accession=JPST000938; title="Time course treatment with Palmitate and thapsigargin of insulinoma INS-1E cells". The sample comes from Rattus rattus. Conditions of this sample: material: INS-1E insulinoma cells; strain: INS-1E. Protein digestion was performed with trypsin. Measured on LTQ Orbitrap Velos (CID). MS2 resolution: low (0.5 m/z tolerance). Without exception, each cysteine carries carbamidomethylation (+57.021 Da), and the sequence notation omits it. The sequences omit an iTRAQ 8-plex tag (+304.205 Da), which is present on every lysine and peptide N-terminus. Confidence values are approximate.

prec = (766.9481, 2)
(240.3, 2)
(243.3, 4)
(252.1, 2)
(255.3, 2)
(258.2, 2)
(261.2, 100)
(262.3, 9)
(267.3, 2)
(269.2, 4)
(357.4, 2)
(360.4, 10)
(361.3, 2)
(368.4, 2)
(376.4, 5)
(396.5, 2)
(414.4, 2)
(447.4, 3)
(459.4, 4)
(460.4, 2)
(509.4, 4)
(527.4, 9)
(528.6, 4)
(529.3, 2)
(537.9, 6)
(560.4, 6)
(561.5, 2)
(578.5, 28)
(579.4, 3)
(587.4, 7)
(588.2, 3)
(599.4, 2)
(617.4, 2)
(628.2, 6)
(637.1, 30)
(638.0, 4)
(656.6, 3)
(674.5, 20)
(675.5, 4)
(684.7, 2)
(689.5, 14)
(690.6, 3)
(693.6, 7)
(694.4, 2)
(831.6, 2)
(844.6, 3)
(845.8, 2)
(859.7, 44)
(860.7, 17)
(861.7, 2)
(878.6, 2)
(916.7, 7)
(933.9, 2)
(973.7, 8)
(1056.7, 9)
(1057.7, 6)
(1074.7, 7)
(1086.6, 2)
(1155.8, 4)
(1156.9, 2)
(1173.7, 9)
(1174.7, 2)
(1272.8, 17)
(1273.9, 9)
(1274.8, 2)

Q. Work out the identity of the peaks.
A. 261.2 [y2 +LE], 360.4 [y3 +V], 459.4 [y4 +V], 674.5 [y7 +GGT], 844.6 [y9 +AV], 376.4 [b1 +A], 447.4 [b2 +A], 689.5 [b4 +LE], 859.7 [b6 +AV], 916.7 [b7 +G], 1074.7 [b9 +GT], 1173.7 [b10 +V], 1272.8 [b11 +V], 243.3 [y2-18], 656.6 [y7-18], 1056.7 [b9-18], 1155.8 [b10-18], 973.7 [b8 or y10], 361.3 [y3 13C], 675.5 [y7 13C], 690.6 [b4 13C], 860.7 [b6 13C], 1057.7 [b9-18 13C], 1156.9 [b10-18 13C], 1174.7 [b10 13C], 1273.9 [b11 13C]

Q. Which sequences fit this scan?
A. AALEAVGGTVVLE
Reliability: firm, 99%

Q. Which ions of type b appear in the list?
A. b1, b2, b4, b6, b7, b9, b10 and b11.

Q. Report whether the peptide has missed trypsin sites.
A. Zero.

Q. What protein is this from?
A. Large ribosomal subunit protein bL12m (Mrpl12, D3ZXF9, Rattus norvegicus), residues 264 to 276.

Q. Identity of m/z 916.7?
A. Peak at m/z 916.7, assigned b7: the first 7 residues (AALEAVG), charge 1+.